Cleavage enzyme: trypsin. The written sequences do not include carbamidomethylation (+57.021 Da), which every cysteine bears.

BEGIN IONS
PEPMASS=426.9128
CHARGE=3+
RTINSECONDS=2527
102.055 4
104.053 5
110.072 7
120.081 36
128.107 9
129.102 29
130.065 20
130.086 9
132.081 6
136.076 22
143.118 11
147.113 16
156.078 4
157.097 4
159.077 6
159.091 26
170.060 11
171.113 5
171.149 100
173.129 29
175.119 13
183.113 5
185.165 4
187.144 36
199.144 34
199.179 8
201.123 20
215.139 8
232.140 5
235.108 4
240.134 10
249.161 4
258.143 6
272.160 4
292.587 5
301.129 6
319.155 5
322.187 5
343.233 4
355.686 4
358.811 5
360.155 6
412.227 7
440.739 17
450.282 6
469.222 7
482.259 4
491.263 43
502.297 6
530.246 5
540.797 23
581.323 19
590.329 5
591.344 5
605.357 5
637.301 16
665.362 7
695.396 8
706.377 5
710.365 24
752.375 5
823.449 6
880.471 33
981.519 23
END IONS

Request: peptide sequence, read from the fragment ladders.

The precursor sits at m/z 426.9128 with charge 3+, so the neutral mass is 1277.717 Da.

For the y series, read from the C-terminus and start from water plus a proton (19.018):
y1 147.113: +128.095 = K
y3 450.282: +303.169 = a gap that may be F + R (this step gives no order)
y4 581.323: +131.041 = M
y5 710.365: +129.042 = E
y6 823.449: +113.084 = L/I
y7 880.471: +57.022 = G
y8 981.519: +101.048 = T
Beyond the last y ion, up to the whole peptide (MH+): 297.20 = a stretch that the mass alone does not identify

That gives [gap 297.20]TGLEM[gap 303.169]K; these steps do not settle the rest. I and L are not distinguished.

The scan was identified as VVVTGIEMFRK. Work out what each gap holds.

Gap 297.20 -> VVV (297.205)
Gap 303.169 -> FR (303.170)
Its calculated mass is 1277.717 Da, and the precursor gives 1277.717.

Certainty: high
Assigned peaks: 147.113 y1, 450.282 y3, 581.323 y4, 710.365 y5, 355.686 y5^2+, 823.449 y6, 412.227 y6^2+, 880.471 y7, 440.739 y7^2+, 981.519 y8, 491.263 y8^2+, 540.797 y9^2+, 590.329 y10^2+, 199.144 b2, 129.102 y1-18, 130.086 y1-17, 482.259 y8-18^2+, 171.149 a2, 143.118 int GI-28, 159.077 int TG, 171.113 int GI, 173.129 int VT-28, 183.113 int VT-18, 201.123 int VT, 240.134 int VTG-18, 258.143 int VTG, 272.160 int TGI, 102.055 immonium E, 104.053 immonium M, 120.081 immonium F